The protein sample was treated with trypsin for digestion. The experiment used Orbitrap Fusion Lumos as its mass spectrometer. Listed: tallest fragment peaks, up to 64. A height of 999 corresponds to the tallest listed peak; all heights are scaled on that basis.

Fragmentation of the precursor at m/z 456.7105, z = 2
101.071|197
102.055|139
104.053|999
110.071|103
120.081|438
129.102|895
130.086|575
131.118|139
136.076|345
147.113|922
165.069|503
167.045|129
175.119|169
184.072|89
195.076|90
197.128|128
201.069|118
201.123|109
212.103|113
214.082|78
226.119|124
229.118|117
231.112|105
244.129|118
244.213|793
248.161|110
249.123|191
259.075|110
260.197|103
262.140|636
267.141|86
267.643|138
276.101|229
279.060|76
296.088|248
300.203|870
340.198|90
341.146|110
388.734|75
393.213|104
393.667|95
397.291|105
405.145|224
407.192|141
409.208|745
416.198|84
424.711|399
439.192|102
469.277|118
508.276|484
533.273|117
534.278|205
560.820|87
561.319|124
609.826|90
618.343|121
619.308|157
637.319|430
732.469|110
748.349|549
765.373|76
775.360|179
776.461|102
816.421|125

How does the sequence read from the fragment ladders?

The precursor at m/z 456.7105 with charge 2+ has a neutral mass of 911.406 Da.

The y ladder begins at 19.018 (water plus a proton) and is read from the C-terminus:
y1 147.113: +128.095 = K
y2 262.140: +115.027 = D
y3 409.208: +147.068 = F
y4 508.276: +99.068 = V
y5 637.319: +129.043 = E
y6 765.373: +128.054 = Q
Intact peptide (MH+) less the final y ion: 147.04 = M(+15.99)

b ladder as read from the N-terminus, with a proton (1.007) as the base:
b2 276.101: +275.094 = tentatively M(+15.99) + Q, order unknown
b3 405.145: +129.044 = E

The matched sequence, M[Oxidation]QEVFDK, has a theoretical mass of 911.406 Da.

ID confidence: confident, 99%
Peak assignments: 147.113: y(1), 262.140: y(2), 409.208: y(3), 508.276: y(4), 637.319: y(5), 765.373: y(6), 276.101: b(2), 405.145: b(3), 129.102: y(1)-H2O, 130.086: y(1)-NH3, 244.129: y(2)-H2O, 619.308: y(5)-H2O, 748.349: y(6)-NH3, 212.103: b(2)-CH4SO, 259.075: b(2)-NH3, 341.146: b(3)-CH4SO, 424.711: p-CH4SO²⁺, 201.123: internal EV-CO, 229.118: internal EV, 101.071: imm(Q), 102.055: imm(E), 104.053: imm(M), 120.081: imm(F)